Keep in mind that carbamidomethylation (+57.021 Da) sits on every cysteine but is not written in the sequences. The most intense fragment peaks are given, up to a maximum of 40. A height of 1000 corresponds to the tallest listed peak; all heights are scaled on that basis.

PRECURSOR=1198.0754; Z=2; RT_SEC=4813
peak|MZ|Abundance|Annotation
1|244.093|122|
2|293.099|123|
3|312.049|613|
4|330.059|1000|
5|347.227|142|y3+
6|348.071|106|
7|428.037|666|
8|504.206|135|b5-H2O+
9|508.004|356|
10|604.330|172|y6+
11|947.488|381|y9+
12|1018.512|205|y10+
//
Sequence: SGETFWDLLEQAASQQAGETVK
Confidence: toss-up
Observed mass: 2394.136 Da

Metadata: Sample organism: Klebsiella pneumoniae. Conditions of this sample: extract: phosphopeptide enrichment. Enzyme: trypsin. MS instrument: TripleTOF 5600.